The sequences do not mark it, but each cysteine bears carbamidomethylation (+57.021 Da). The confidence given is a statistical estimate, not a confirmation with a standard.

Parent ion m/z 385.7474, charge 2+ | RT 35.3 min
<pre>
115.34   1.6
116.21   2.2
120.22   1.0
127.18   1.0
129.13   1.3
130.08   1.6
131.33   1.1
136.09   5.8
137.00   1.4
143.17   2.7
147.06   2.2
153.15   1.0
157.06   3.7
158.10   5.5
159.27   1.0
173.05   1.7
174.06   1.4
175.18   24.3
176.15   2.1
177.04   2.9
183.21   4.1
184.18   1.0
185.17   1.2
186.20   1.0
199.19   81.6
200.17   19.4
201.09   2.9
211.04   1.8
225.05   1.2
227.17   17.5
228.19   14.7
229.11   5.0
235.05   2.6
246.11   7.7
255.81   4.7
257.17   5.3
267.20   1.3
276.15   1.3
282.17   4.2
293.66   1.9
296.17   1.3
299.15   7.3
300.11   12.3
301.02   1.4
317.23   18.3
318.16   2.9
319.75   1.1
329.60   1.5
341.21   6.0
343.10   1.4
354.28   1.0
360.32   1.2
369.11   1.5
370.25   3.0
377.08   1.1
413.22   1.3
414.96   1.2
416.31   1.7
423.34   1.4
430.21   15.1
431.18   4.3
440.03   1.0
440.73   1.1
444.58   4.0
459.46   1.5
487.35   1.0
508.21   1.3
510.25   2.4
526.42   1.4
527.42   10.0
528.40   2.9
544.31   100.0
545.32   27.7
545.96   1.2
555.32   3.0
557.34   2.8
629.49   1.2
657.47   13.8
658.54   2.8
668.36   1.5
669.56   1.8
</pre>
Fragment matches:
175.18  y1 +R
246.11  y2 +A
317.23  y3 +A
430.21  y4 +I
544.31  y5 +N
657.47  y6 +I
227.17  b2 +LI
341.21  b3 +N
157.06  y1-H2O
158.10  y1-NH3
299.15  y3-H2O
300.11  y3-NH3
199.19  a2
431.18  y4 isotope
545.32  y5 isotope
658.54  y6 isotope
Ranked matches:
  LINIAAR (99%)
PTMs: none
Elemental formula: C34H63N11O9
Explained intensity: 68%

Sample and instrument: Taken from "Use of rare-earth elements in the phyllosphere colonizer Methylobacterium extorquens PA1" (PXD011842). The sample is from Methylorubrum extorquens PA1. Proteins were cut into peptides with trypsin. Fragmentation by HCD; spectra measured on Orbitrap Fusion. Fragment masses are of low resolution, good to about 0.5 m/z.